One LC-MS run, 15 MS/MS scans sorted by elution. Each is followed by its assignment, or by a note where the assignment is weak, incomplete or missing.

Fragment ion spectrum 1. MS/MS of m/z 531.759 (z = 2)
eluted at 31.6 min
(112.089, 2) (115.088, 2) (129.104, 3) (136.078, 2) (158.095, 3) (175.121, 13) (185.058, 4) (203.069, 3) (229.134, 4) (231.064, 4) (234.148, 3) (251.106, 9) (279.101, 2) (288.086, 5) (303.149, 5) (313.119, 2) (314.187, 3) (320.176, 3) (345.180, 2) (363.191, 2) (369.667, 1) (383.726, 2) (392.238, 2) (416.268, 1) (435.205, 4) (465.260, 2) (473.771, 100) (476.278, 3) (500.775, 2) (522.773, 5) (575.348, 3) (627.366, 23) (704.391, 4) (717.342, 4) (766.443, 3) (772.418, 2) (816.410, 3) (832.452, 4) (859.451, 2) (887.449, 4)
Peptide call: DN[Deamidated]GAEVIESK
Certainty: good
Modified residues: deamidation on N2; Intensity explained: 15%; Bond coverage: 7 of 9; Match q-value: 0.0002
Ion assignments: 129.104 y1-H2O; 203.069 a2; 231.064 b2; 234.148 y2; 288.086 b3; 345.180 y3-H2O; 363.191 y3; 476.278 y4; 575.348 y5; 704.391 y6; 832.452 y8

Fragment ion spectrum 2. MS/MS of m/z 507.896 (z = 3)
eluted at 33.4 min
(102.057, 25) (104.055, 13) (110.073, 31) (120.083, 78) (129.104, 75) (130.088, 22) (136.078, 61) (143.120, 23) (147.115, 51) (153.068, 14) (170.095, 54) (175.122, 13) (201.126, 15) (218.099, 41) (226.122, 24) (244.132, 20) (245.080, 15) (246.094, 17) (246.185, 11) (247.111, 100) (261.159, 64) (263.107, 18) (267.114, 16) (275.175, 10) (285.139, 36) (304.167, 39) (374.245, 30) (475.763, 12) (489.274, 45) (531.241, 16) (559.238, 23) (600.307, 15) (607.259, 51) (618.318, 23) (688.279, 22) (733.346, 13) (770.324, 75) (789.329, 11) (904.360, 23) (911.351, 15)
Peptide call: [Glu->pyro-Glu]-EYFHETDEDINK
Certainty: fair
Ion assignments: 102.057 immonium E; 110.073 immonium H; 120.083 immonium F; 129.104 y1-H2O; 130.088 y1-NH3; 136.078 immonium Y; 147.115 y1; 244.132 y2-NH3; 245.080 int DE; 247.111 a2; 261.159 y2; 267.114 int HE; 285.139 int FH; 374.245 y3; 489.274 y4; 531.241 a4; 559.238 b4; 600.307 y5-H2O; 618.318 y5; 688.279 b5; 733.346 y6; 789.329 b6; 904.360 b7

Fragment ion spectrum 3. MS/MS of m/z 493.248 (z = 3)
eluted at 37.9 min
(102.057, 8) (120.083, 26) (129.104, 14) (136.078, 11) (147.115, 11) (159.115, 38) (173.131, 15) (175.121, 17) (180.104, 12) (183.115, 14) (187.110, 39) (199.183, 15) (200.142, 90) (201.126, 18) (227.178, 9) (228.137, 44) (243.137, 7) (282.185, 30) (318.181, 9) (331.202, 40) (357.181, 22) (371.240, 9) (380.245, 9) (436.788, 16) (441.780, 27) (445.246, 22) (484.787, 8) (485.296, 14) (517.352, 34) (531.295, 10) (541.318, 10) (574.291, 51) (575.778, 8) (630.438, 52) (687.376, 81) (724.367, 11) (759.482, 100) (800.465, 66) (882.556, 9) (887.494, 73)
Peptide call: VEVHDGYFNVNGK
Certainty: speculative
Ion assignments: 120.083 immonium F; 136.078 immonium Y; 147.115 y1; 187.110 y2-NH3; 201.126 a2; 318.181 y3; 531.295 y5; 575.778 y10++

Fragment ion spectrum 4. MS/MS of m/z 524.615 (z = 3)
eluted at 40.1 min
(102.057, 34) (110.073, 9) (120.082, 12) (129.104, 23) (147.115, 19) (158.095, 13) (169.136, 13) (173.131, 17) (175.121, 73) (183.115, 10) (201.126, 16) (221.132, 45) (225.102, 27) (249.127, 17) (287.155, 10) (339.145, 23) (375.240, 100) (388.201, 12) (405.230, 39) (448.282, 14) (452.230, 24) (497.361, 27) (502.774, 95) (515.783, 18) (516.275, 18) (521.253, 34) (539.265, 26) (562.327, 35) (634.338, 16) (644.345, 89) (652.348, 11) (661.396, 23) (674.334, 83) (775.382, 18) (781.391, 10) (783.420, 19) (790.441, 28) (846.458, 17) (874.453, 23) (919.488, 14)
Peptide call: SHNISLEEVNSTIK isolated at M+1
Certainty: firm
Modified residues: none; Intensity explained: 32%; Bond coverage: 10 of 13; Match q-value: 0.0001
Ion assignments: 102.057 immonium E; 110.073 immonium H; 129.104 y1-H2O; 147.115 y1; 225.102 b2; 339.145 b3; 448.282 y4; 452.230 b4; 521.253 b5-H2O; 539.265 b5; 562.327 y5; 634.338 b6-H2O; 652.348 b6; 661.396 y6; 781.391 b7; 790.441 y7; 919.488 y8

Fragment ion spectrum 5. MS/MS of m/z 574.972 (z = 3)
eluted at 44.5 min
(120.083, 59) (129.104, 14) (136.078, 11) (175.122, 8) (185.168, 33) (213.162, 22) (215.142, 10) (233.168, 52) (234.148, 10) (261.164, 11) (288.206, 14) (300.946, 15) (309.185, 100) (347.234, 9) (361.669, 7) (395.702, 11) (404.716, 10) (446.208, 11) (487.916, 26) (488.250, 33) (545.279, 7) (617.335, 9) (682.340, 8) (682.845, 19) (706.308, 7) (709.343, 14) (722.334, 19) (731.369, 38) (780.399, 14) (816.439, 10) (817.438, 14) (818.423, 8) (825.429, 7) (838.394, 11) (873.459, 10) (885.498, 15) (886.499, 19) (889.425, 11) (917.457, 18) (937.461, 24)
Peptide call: IFPGYQVHYAEEIR isolated at M+1
Certainty: firm
Modified residues: none; Intensity explained: 47%; Bond coverage: 7 of 13; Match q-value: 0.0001
Ion assignments: 120.083 immonium F; 136.078 immonium Y; 175.122 y1; 233.168 a2; 261.164 b2; 288.206 y2; 446.208 int PGYQ; 487.916 y12+++; 488.250 y12+++ iso1; 545.279 int PGYQV; 617.335 y5; 682.340 int PGYQVH; 682.845 y11++; 709.343 b12-NH3++; 731.369 y12++; 780.399 y6; 917.457 y7

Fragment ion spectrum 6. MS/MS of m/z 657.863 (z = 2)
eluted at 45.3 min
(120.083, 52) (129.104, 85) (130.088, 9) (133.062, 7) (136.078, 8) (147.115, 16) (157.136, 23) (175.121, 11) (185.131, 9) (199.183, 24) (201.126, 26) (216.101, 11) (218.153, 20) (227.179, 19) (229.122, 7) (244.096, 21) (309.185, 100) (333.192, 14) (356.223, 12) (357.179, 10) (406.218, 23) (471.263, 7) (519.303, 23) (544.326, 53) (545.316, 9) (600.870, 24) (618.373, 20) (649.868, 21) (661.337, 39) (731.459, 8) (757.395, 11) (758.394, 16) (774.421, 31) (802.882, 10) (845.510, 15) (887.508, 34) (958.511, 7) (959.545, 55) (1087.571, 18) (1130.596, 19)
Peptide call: ALN[Deamidated]QLINVDGTR
Certainty: good
Modified residues: deamidation on N3; Intensity explained: 21%; Bond coverage: 6 of 11; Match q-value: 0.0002
Ion assignments: 157.136 a2; 175.121 y1; 185.131 b2; 333.192 y3; 661.337 y6; 757.395 y7-NH3; 774.421 y7; 887.508 y8; 1130.596 y10

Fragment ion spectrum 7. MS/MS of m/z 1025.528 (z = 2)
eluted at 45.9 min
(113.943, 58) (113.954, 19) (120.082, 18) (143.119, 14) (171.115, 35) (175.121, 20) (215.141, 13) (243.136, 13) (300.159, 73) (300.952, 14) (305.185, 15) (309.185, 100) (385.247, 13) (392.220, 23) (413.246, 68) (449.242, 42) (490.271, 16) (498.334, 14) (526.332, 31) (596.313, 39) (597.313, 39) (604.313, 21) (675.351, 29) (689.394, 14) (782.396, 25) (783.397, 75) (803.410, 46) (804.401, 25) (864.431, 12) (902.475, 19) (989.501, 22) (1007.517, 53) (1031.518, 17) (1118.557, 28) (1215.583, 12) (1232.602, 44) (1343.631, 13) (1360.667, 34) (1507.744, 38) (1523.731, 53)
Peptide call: AVELLYQNSEVQANSEVR isolated at M+1
Certainty: firm
Modified residues: none; Intensity explained: 53%; Bond coverage: 15 of 17; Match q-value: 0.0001
Ion assignments: 143.119 a2; 171.115 b2; 175.121 y1; 215.141 int EL-CO; 243.136 int EL; 300.159 b3; 385.247 a4; 413.246 b4; 490.271 y4; 498.334 a5; 526.332 b5; 604.313 y5; 675.351 y6; 689.394 b6; 803.410 y7; 902.475 y8; 989.501 y17++; 1031.518 y9; 1118.557 y10; 1215.583 y11-NH3; 1232.602 y11; 1343.631 y12-NH3; 1360.667 y12; 1523.731 y13

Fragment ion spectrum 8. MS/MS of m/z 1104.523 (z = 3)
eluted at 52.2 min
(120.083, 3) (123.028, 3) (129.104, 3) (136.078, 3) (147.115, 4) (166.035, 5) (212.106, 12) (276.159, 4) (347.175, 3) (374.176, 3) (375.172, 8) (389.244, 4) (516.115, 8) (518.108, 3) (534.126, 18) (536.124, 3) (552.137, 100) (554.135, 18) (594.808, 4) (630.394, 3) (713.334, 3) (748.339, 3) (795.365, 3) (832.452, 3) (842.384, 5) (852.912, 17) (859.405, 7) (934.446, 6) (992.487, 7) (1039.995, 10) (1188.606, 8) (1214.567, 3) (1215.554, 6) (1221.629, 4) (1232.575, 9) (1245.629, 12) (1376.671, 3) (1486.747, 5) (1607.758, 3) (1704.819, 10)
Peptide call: QAWDKETPEFPNYPSGSMGPVC[Carbamidomethyl]SDQLLEK isolated at M+1
Certainty: firm
Modified residues: carbamidomethylation on C22; Intensity explained: 50%; Bond coverage: 14 of 28; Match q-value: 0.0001
Ion assignments: 120.083 immonium F; 129.104 y1-H2O; 136.078 immonium Y; 147.115 y1; 212.106 int PN; 276.159 y2; 374.176 int PEF; 375.172 int PNY; 389.244 y3; 594.808 y10++; 630.394 y5; 713.334 b12-H2O++; 748.339 int PEFPNY; 795.365 b13-NH3++; 832.452 y7; 842.384 b7-NH3; 852.912 y16++; 859.405 b7; 934.446 y17++; 992.487 y8; 1039.995 y19++; 1188.606 y10; 1214.567 b10-H2O; 1215.554 b10-NH3; 1232.575 b10; 1245.629 y11; 1376.671 y12; 1607.758 y15; 1704.819 y16

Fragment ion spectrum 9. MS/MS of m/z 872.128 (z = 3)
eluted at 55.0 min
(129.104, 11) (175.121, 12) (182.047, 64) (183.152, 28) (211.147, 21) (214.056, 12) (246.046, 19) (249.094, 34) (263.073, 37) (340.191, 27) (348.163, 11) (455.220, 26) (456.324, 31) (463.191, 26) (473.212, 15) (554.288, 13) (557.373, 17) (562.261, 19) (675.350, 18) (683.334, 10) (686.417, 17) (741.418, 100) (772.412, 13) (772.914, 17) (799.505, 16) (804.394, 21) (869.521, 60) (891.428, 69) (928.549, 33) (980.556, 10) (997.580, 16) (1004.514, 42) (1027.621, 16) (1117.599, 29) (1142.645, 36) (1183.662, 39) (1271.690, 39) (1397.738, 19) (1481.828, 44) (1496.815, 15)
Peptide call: AKELADQDLIGDGAVLISEEQTAAR isolated at M+1
Certainty: good
Modified residues: none; Intensity explained: 17%; Bond coverage: 6 of 24; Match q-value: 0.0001
Ion assignments: 175.121 y1; 675.350 y6; 804.394 y7; 891.428 y8; 1004.514 y9; 1117.599 y10

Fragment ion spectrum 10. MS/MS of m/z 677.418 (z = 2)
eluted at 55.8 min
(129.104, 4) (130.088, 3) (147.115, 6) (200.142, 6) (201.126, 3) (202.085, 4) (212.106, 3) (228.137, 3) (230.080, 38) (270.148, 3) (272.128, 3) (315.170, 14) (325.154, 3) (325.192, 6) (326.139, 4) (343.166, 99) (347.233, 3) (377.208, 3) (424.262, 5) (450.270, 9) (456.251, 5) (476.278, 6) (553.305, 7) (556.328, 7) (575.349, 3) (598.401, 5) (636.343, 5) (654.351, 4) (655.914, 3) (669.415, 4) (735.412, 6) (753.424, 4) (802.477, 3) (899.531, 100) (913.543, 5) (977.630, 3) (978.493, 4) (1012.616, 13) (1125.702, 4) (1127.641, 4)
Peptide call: no confident match

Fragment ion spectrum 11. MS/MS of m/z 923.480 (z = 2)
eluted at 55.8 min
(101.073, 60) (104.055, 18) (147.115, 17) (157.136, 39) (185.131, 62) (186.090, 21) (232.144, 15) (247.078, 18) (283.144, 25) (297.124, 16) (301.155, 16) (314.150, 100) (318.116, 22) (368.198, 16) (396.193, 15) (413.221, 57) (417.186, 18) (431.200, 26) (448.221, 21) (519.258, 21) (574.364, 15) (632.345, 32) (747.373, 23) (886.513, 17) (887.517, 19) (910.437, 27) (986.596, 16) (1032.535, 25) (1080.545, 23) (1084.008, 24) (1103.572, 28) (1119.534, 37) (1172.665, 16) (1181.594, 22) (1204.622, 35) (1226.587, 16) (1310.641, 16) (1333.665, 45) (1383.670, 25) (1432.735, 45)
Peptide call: ANQVVETAEEEASQIVK isolated at M+1
Certainty: firm
Modified residues: none; Intensity explained: 43%; Bond coverage: 9 of 16; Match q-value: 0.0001
Ion assignments: 101.073 immonium Q; 147.115 y1; 186.090 b2; 297.124 b3-NH3; 314.150 b3; 396.193 b4-NH3; 413.221 b4; 574.364 y5; 1032.535 y9; 1103.572 y10; 1204.622 y11; 1333.665 y12; 1432.735 y13

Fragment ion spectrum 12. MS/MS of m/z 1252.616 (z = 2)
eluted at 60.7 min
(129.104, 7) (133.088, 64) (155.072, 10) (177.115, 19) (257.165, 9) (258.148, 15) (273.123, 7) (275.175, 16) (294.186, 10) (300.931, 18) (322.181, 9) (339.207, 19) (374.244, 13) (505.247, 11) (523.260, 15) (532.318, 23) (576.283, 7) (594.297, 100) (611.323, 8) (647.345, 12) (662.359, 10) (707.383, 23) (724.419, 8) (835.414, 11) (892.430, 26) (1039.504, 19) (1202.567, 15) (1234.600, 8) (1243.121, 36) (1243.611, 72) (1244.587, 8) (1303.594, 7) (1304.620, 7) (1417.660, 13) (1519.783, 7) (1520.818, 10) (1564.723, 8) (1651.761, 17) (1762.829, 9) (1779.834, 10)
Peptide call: QPISNAIQSFNTYFGGMDSAVQK isolated at M+1
Certainty: firm
Modified residues: none; Intensity explained: 70%; Bond coverage: 14 of 22; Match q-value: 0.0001
Ion assignments: 129.104 y1-H2O; 257.165 y2-H2O; 258.148 y2-NH3; 273.123 int SNA; 275.175 y2; 322.181 b3-NH3; 339.207 b3; 374.244 y3; 523.260 b5-NH3; 532.318 y5; 594.297 b6-NH3; 611.323 b6; 647.345 y6; 707.383 b7-NH3; 835.414 y8; 892.430 y9; 1039.504 y10; 1202.567 y11; 1243.121 prec-H2O++; 1243.611 prec-NH3++; 1417.660 y13; 1564.723 y14; 1651.761 y15; 1779.834 y16

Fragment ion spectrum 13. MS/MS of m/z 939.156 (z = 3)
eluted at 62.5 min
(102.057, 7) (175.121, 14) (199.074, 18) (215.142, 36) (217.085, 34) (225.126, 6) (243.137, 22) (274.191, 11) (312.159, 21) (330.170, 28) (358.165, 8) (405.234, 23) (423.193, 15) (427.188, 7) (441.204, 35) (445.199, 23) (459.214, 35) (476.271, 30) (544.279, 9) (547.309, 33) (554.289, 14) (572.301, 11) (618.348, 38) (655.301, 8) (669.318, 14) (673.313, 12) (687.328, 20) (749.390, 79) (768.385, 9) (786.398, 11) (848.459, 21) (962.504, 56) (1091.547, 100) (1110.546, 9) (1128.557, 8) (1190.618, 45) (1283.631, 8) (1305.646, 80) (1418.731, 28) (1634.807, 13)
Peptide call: none found

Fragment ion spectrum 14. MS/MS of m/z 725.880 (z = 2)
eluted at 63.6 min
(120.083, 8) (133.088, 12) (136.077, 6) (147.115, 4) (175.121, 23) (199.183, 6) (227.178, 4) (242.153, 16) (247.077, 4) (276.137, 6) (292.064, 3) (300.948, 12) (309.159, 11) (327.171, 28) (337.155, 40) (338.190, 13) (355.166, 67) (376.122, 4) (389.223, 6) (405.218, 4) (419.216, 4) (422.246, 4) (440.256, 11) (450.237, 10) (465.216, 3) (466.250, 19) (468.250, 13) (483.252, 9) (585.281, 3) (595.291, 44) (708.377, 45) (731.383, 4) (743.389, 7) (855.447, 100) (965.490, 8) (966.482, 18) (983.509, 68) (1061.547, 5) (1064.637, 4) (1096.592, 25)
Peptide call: D[Dehydrated]GSILQFIEQYR
Certainty: tentative
Next best: DGS[Dehydrated]ILQFIEQYR, speculative
Localization is not certain.
Ion assignments (first sequence): 120.083 immonium F; 136.077 immonium Y; 175.121 y1; 199.183 int IL-CO; 227.178 int IL; 242.153 int LQ; 276.137 int QF; 327.171 a4; 337.155 b4-H2O; 338.190 y2; 355.166 b4; 389.223 int LQF; 440.256 a5; 450.237 b5-H2O; 466.250 y3; 468.250 b5; 483.252 y7-H2O++; 595.291 y4; 708.377 y5; 855.447 y6; 965.490 y7-H2O; 966.482 y7-NH3; 983.509 y7; 1096.592 y8

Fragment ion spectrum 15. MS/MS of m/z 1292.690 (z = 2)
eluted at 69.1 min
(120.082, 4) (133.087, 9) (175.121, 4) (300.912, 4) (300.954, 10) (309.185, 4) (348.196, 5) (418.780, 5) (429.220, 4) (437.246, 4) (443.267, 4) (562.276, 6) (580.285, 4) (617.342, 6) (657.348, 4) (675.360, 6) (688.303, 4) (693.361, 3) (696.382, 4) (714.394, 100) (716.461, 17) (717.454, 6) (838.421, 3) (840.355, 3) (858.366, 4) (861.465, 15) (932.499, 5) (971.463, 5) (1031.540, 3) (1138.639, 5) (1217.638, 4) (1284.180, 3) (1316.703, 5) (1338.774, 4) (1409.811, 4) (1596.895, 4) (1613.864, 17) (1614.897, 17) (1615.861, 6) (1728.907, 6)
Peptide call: FVTMTLYN[Deamidated]PSIVADVAFPPIEMK
Certainty: fair
Next best: FVTMTLYNPSIVADVAFPPIEMK isolated at M+1, speculative
Deamidation and a 13C precursor both add about 1 Da.
Ion assignments (first sequence): 120.082 immonium F; 348.196 b3; 437.246 int PPIE; 562.276 b5-H2O; 580.285 b5; 617.342 y5; 675.360 b6-H2O; 693.361 b6; 696.382 y6-H2O; 714.394 y6; 838.421 b7-H2O; 861.465 y7; 932.499 y8; 971.463 b8; 1217.638 y11; 1316.703 y12; 1613.864 y15; 1728.907 y16

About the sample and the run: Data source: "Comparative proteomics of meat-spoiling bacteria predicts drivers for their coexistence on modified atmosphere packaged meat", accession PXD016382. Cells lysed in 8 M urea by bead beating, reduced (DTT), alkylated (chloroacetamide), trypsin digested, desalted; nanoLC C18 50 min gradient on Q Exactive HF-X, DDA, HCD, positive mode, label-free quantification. The sample: material: bacterial cells; medium: meat simulation medium; time: exponential growth phase. Protease: trypsin. Instrument = Q Exactive HF-X; fragmentation = HCD.